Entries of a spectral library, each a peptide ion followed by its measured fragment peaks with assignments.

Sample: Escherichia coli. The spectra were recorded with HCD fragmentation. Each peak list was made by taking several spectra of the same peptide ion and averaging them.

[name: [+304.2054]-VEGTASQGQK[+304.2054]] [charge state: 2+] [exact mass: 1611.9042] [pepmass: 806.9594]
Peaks
101.0719 : 7 immonium Q, 110.0722 : 6, 139.0875 : 20, 141.0939 : 18, 141.1033 : 19, 143.1006 : 32, 143.1104 : 11, 145.1011 : 39, 145.1107 : 18, 147.1091 : 33,
149.1174 : 23, 157.0980 : 7, 159.1054 : 6, 161.1116 : 8, 163.1117 : 16, 165.1189 : 9, 175.1201 : 9, 186.0888 : 6, 188.1111 : 9, 201.1843 : 100,
203.1850 : 23, 205.1914 : 31, 219.1945 : 67, 221.1955 : 13, 223.2019 : 20, 233.1328 : 6, 304.2307 : 10, 305.2108 : 38 cleaved tag, 344.1646 : 7, 376.2866 : 22 a1,
401.1853 : 7 int. SQGQ, 403.2786 : 6, 404.2805 : 91 b1, 451.3181 : 48 y1, 474.2713 : 14, 505.3272 : 8 a2, 533.3244 : 38 b2, 590.3482 : 14 b3, 636.3990 : 28 y3, 673.3857 : 8 b4-H2O,
691.3945 : 16 b4, 744.4178 : 6 b5-H2O, 762.4351 : 19 b5, 764.4568 : 7 y4, 798.4578 : 9 precursor-NH3 2+, 831.4552 : 9 b6-H2O, 849.4620 : 11 b6, 851.4923 : 15 y5, 922.5296 : 8 y6, 977.5212 : 13 b7,
1034.5499 : 9 b8, 1080.5979 : 18 y8, 1162.6062 : 15 b9, 1180.6194 : 9, 1209.6465 : 25 y9, 1290.6997 : 7, 1291.6993 : 11, 1306.6134 : 7, 1307.6506 : 9, 1308.7120 : 67,
1311.6390 : 12, 1394.7284 : 17, 1452.7941 : 7, 1470.8043 : 11
END
P(correct): 0.99

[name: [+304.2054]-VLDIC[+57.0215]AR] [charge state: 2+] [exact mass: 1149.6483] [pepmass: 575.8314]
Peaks
110.0722 : 26, 133.0438 : 26 immonium C(cam), 136.0766 : 7, 139.0873 : 12, 141.0938 : 11, 141.1032 : 13, 143.1015 : 22, 143.1099 : 6, 145.1009 : 18, 145.1105 : 15,
147.1092 : 20, 149.1174 : 12, 153.1100 : 8, 157.0980 : 8, 158.0925 : 19 y1-NH3, 159.1048 : 6, 161.1113 : 10, 163.1120 : 11, 165.1185 : 8, 166.1023 : 10,
175.1199 : 63 y1, 183.1499 : 6, 201.1252 : 5, 201.1842 : 57, 203.1847 : 15, 204.0816 : 8, 205.1914 : 18, 219.1947 : 28, 221.1956 : 8, 223.2018 : 10,
229.1311 : 7 y2-NH3, 232.0760 : 9, 246.1574 : 14 y2, 274.1229 : 7, 304.2289 : 11, 305.2111 : 25 cleaved tag, 323.2213 : 13, 328.1882 : 14, 376.2867 : 12 a1, 389.1613 : 27 y3-NH3,
404.2808 : 57 b1, 406.1891 : 15 y3, 418.2957 : 10, 428.2654 : 6, 440.2803 : 8, 451.3180 : 8, 466.7418 : 8, 502.2427 : 7 y4-NH3, 517.3656 : 12 b2, 519.2739 : 100 y4,
521.2734 : 8, 632.3936 : 49 b3, 634.3023 : 25 y5, 745.4791 : 10 b4, 747.3855 : 50 y6, 846.4547 : 90, 932.4747 : 13, 990.5505 : 7, 992.5517 : 5, 1002.5368 : 8,
1004.5526 : 11, 1006.5601 : 17, 1008.5615 : 16, 1010.5652 : 11
END
P(correct): 0.99